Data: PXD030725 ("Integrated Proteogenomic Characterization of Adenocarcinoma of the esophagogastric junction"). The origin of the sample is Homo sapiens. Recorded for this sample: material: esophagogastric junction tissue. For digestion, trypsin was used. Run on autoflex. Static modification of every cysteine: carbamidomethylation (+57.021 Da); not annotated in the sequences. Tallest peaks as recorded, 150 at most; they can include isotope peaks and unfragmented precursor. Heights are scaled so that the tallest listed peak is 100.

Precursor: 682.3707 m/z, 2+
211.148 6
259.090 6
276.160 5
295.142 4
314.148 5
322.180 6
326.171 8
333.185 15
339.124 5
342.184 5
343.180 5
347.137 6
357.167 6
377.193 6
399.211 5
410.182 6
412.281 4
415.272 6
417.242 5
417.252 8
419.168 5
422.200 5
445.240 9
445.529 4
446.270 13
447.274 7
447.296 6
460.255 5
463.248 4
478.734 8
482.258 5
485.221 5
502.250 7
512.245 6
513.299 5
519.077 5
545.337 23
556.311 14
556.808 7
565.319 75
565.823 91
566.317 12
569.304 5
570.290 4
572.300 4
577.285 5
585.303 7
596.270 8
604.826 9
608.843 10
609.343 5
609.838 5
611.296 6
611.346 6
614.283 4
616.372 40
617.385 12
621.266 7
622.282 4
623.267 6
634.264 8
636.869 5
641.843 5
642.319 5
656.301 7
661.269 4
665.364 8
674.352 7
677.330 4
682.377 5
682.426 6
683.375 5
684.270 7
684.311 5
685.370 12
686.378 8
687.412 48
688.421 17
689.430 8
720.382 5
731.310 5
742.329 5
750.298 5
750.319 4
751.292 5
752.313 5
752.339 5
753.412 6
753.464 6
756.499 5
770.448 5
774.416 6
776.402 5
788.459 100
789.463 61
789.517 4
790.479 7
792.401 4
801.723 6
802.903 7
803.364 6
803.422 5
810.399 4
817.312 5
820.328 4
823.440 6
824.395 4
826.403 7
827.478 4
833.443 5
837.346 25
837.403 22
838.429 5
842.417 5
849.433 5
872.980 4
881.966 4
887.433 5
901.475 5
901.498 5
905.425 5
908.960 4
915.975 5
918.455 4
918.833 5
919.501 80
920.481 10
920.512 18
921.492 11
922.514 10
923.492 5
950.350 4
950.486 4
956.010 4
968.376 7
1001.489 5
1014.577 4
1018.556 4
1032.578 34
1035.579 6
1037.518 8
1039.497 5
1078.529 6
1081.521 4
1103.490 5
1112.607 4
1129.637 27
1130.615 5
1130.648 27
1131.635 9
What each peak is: 276.16 y2 +TR, 333.19 y3 +G, 446.27 y4 +L, 545.34 y5 +V, 616.37 y6 +A, 687.41 y7 +A, 788.46 y8 +T, 919.50 y9 +M, 460.26 y9^2, 1032.58 y10 +L, 1129.64 y11 +P, 565.32 y11^2, 608.84 y12^2 +S, 445.24 b4, 677.33 b6 +MT, 918.46 b9 +AAV, 770.45 y8-H2O, 901.48 y9-H2O, 1014.58 y10-H2O, 1112.61 y11-NH3, 556.31 y11-H2O^2, 314.15 b3-H2O, 342.18 PLM internal, 585.30 PLMTAA internal, 447.27 y4 M+1, 556.81 y11-H2O^2 M+1, 565.82 y11^2 M+1, 609.34 y12^2 M+1, 688.42 y7 M+1, 689.43 y7 M+2, 789.46 y8 M+1, 920.51 y9 M+1, 1130.65 y11 M+1
Match: FSPLMTAAVLGTR
Confidence: 99%
Could also be: none found
Molecular formula: C61H102N16O17S
Precursor mass error: -4.5 ppm
Explained intensity: 52%
Bond coverage: 11 of 12
Protein match: Pyridoxal-dependent decarboxylase domain-containing protein 1 (PDXDC1, Q6P996)
Location: 459-471